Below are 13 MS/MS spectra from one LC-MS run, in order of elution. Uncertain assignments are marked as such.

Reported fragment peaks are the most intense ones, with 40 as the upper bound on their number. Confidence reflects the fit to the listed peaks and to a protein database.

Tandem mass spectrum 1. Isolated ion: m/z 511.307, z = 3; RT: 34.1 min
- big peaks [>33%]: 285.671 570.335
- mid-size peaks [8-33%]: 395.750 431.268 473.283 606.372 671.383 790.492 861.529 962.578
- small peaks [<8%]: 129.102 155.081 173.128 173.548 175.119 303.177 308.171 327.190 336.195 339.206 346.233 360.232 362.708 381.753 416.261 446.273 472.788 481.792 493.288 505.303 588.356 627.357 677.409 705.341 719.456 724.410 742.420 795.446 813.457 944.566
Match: GKGHLLLAATPGLAGR
Match probability: 0.99
Lower-ranked matches: none found
Modified residues: none
Peaks accounted for:
internal PG	155.081
y1+	175.119
y6++	285.671
y3+	303.177
internal GHL	308.171
y7-H2O++	327.190
y7++	336.195
b7++	360.232
y8-H2O++	362.708
b8++	395.750
y4+	416.261
b9++	431.268
b10-H2O++	472.788
y5+	473.283
b10++	481.792
b5+	493.288
parent-H2O+++	505.303
y6+	570.335
b6-H2O+	588.356
b6+	606.372
y7+	671.383
b7+	719.456
y8-H2O+	724.410
y8+	742.420
b8+	790.492
y9-H2O+	795.446
y9+	813.457
b9+	861.529
b10-H2O+	944.566
b10+	962.578

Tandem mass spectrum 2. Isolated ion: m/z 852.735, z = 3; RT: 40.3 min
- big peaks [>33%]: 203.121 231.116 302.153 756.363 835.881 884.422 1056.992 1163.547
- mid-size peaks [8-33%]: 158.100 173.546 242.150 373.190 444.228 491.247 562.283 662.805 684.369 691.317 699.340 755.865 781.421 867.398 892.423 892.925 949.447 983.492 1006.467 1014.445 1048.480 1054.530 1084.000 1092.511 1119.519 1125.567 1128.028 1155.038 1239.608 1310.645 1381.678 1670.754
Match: MVAAATNNLC(+57.02)EAANAAVQGHASQEK
Match probability: 0.99
Lower-ranked matches: none found
Modified residues: carbamidomethylation on C10
Peaks accounted for:
a2+	203.121
b2+	231.116
internal VAA	242.150
b3+	302.153
b4+	373.190
b5+	444.228
y4+	491.247
y5+	562.283
y6+	699.340
y15++	755.865
y7+	756.363
y16++	835.881
y8-NH3+	867.398
y8+	884.422
y17++	892.423
y17++ isotope	892.925
y18++	949.447
y9+	983.492
y19++	1006.467
y20-NH3++	1048.480
y10+	1054.530
y20++	1056.992
y21-NH3++	1084.000
y21++	1092.511
y22-NH3++	1119.519
y11+	1125.567
y22++	1128.028
y23-NH3++	1155.038
y23++	1163.547
y12+	1239.608
y13+	1310.645
y14+	1381.678
y16+	1670.754

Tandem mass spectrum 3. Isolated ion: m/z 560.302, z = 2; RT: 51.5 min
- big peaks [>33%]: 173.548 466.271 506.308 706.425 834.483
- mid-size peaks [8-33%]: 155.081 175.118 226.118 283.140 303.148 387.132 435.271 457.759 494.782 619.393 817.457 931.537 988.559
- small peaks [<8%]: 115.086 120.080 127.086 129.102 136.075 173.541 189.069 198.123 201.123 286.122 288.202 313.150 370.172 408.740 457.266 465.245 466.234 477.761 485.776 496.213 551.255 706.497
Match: MGPQSLAFLR
Match probability: 0.99
Lower-ranked matches: none found
Modified residues: none
Peaks accounted for:
imm(F)	120.080
internal GP-CO	127.086
internal GP	155.081
y1+	175.118
b2+	189.069
internal PQ-CO	198.123
internal SL	201.123
internal PQ	226.118
internal GPQ	283.140
b3+	286.122
y2+	288.202
internal PQS	313.150
internal GPQS	370.172
y7-H2O++	408.740
y3+	435.271
y8-H2O++	457.266
y8-NH3++	457.759
y8++	466.271
y9-H2O++	485.776
y9++	494.782
y4+	506.308
y5+	619.393
y6+	706.425
y7-NH3+	817.457
y7+	834.483
y8+	931.537
y9+	988.559

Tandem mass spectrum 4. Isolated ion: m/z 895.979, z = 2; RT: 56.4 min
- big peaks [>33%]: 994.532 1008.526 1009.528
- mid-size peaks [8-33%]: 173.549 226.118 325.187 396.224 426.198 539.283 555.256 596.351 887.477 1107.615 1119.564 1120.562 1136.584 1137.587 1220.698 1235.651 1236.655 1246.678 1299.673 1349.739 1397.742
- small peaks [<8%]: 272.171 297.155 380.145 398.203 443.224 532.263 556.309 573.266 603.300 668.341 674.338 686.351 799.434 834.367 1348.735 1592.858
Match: QASGVLVQPWEGPGLPR
Match probability: 0.90
Lower-ranked matches: none found
Modified residues: none
Peaks accounted for:
y2+	272.171
internal VQP	325.187
b5-NH3+	426.198
b5+	443.224
b6-NH3+	539.283
b6+	556.309
y6+	596.351
y9+	1008.526
y10-NH3+	1119.564
y10-NH3+ isotope	1120.562
y10+	1136.584
y11+	1235.651
y12+	1348.735

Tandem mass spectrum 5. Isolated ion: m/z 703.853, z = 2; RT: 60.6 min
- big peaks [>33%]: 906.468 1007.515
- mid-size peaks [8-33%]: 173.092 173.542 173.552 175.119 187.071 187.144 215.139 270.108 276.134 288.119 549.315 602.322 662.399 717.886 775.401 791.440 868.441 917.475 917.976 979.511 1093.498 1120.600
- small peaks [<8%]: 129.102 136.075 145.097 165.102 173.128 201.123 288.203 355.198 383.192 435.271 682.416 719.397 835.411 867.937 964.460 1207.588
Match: LSLEEETMWLR
Match probability: 0.90
Lower-ranked matches: none found
Modified residues: none
Peaks accounted for:
a2+	173.128
y1+	175.119
b2+	201.123
y2+	288.203
y6+	835.411
y7+	964.460
y8+	1093.498

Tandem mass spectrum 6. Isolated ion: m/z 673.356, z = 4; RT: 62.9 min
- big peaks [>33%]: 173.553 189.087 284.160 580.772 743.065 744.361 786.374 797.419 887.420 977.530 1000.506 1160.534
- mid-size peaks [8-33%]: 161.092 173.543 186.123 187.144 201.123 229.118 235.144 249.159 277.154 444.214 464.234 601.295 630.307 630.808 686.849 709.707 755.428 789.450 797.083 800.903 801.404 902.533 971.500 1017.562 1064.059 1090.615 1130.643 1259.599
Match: STIYVGKLDIIDLVC(+57.02)LTGQHSTEK
Match probability: 0.99
Lower-ranked matches: none found
Modified residues: carbamidomethylation on C15
Peaks accounted for:
a2+	161.092
internal GK	186.123
b2+	189.087
internal LD-CO	201.123
internal LD	229.118
internal IY-CO	249.159
internal IY	277.154
b3-H2O+	284.160
y8++	444.214
y4+	464.234
y10++	580.772
y5+	601.295
y11++	630.307
y11++ isotope	630.808
y12++	686.849
y19+++	709.707
b20+++	743.065
y13++	744.361
y7+	786.374
y21+++	797.083
y14++	800.903
y14++ isotope	801.404
y8+	887.420
y17++	971.500
b9+	977.530
y9+	1000.506
y19++	1064.059
b10+	1090.615
y10+	1160.534
y11+	1259.599

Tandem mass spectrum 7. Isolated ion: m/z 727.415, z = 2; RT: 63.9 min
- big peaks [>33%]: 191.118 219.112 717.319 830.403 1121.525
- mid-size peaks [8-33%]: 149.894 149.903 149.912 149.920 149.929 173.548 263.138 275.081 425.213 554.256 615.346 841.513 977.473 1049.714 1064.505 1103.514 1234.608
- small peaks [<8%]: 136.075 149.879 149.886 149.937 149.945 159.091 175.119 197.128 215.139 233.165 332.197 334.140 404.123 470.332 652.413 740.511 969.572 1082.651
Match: ELELQILTEPIR
Match probability: 0.90
Lower-ranked matches: none found
Modified residues: none
Peaks accounted for:
y1+	175.119
a2+	215.139
y5+	615.346
y7+	841.513
y8+	969.572
y9+	1082.651

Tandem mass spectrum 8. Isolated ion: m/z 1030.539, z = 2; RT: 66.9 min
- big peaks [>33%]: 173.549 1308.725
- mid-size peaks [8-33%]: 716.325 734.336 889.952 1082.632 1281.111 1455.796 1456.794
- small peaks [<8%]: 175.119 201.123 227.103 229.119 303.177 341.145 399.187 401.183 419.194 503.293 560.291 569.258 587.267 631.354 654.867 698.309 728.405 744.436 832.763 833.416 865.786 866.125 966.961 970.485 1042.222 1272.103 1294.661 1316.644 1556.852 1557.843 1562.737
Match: DLSTSTFPEPQLLQSIQR
Match probability: 0.99
Lower-ranked matches: none found
Modified residues: none
Peaks accounted for:
y1+	175.119
a2+	201.123
internal PE	227.103
b2+	229.119
y2+	303.177
b4-H2O+	399.187
y4+	503.293
b6-H2O+	587.267
y5+	631.354
y11++	654.867
y12++	728.405
b7-H2O+	734.336
y6+	744.436
y9+	1082.632
y11+	1308.725
b12+	1316.644
y12+	1455.796
y12+ isotope	1456.794
y13+	1556.852
y13+ isotope	1557.843

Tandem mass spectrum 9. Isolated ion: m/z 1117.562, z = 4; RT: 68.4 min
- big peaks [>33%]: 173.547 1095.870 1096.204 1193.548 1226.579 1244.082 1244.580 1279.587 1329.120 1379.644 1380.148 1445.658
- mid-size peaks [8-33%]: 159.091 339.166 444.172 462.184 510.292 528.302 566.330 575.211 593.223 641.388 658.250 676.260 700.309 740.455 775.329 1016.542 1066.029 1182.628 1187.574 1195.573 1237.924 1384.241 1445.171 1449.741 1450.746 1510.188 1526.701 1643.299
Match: AEITLLVQGQEPPGFWDVLGGEPSEIKNHVPDDFWPPQPK
Match probability: 0.60
Lower-ranked matches: none found
Peaks accounted for:
imm(W)	159.091
b5-H2O+	510.292
b5+	528.302
y5+	566.330
b6+	641.388
internal PPGFWD	700.309
b7+	740.455
y18++	1066.029
y29+++	1095.870
y29+++ isotope	1096.204
b11+	1182.628
y21++	1187.574
y10+	1226.579
y29++	1643.299

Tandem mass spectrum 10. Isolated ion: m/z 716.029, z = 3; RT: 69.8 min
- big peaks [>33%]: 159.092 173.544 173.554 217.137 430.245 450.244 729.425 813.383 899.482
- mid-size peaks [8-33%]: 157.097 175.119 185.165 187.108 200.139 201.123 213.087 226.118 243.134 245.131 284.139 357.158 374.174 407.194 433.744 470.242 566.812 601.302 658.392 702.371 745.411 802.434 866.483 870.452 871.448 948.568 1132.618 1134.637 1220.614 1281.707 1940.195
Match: MIEINPDLSSFPQMIPWK
Match probability: 0.90
Lower-ranked matches: none found
Modified residues: none
Peaks accounted for:
imm(W)	159.092
a2+	217.137
b2+	245.131
internal PQM	357.158
b3+	374.174
y3+	430.245
y7++	450.244
internal PQMI	470.242
b5+	601.302
y6+	802.434
b7+	813.383
y7+	899.482
y10+	1220.614

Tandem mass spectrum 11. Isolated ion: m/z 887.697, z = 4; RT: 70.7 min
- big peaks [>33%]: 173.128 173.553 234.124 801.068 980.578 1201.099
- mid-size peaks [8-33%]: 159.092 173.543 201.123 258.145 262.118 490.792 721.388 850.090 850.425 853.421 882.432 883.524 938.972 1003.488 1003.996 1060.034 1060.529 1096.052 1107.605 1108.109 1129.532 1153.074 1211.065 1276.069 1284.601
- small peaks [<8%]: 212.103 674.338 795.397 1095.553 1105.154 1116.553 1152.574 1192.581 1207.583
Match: SLGLSDDDIVKFSEAEHWLDYFPPLAVQDLK
Match probability: 0.60
Lower-ranked matches: none found
Peaks accounted for:
imm(W)	159.092
a2+	173.128
b2+	201.123
b3+	258.145
y9++	490.792
y8+	883.524
y9+	980.578
y29+++	1116.553
b20++	1129.532
b21++	1211.065
b22++	1284.601

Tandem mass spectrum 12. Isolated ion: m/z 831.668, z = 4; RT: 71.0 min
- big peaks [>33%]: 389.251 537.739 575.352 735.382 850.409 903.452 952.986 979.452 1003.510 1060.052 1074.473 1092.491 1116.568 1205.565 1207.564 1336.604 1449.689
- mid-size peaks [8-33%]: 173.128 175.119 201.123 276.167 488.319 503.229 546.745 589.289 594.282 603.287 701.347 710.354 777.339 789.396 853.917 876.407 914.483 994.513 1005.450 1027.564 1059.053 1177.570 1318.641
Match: MLC(+57.02)RDTVESLITVVEKLEDLEDC(+57.02)SVLTR
Match probability: 0.99
Lower-ranked matches: none found
Modified residues: carbamidomethylation on C3 and carbamidomethylation on C23
Peaks accounted for:
internal TV-CO	173.128
y1+	175.119
internal TV	201.123
y2+	276.167
y3+	389.251
y4+	488.319
b8++	503.229
b9-H2O++	537.739
b9++	546.745
y5+	575.352
b10-H2O++	594.282
b10++	603.287
b12-H2O++	701.347
b12++	710.354
y6+	735.382
b6+	777.339
y13++	789.396
y7+	850.409
y14++	853.917
b7+	876.407
y15++	903.452
y16++	952.986
y8+	979.452
y17++	1003.510
b8+	1005.450
b18++	1059.053
y18++	1060.052
b9-H2O+	1074.473
b9+	1092.491
b19++	1116.568
a10+	1177.570
b10+	1205.565
y10+	1207.564
b11+	1318.641
y11+	1336.604
y12+	1449.689

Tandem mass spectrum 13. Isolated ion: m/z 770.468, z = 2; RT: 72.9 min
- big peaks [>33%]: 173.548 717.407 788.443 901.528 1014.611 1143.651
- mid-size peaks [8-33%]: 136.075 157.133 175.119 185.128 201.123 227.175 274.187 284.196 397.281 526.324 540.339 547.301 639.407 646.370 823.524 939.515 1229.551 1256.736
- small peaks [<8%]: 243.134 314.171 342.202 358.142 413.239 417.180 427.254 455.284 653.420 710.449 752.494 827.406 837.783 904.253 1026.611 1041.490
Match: ALVLELLAAVC(+57.02)LVR
Match probability: 0.99
Lower-ranked matches: none found
Modified residues: carbamidomethylation on C11
Peaks accounted for:
a2+	157.133
y1+	175.119
b2+	185.128
internal LL	227.175
internal LE	243.134
y2+	274.187
b3+	284.196
internal VLE	342.202
b4+	397.281
internal ELLA	427.254
internal LVLE	455.284
b5+	526.324
y4+	547.301
b6+	639.407
y5+	646.370
y6+	717.407
b7+	752.494
y7+	788.443
b8+	823.524
y8+	901.528
y9+	1014.611
y10+	1143.651
y11+	1256.736

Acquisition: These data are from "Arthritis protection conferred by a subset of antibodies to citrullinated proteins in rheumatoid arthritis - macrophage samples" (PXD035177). Biological source: Mus musculus. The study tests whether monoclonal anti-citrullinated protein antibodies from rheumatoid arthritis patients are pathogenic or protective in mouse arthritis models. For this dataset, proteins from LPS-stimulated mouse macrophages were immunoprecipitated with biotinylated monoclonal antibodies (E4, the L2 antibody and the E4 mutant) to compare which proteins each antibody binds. Conditions of this sample: material: macrophage protein extract; treatment: LPS stimulation overnight; dose: 500 ng/ml LPS; extract: immunoprecipitation with biotinylated monoclonal antibody. The peptides come from proteins digested with trypsin. How were the spectra acquired? On Orbitrap Fusion Lumos, using HCD.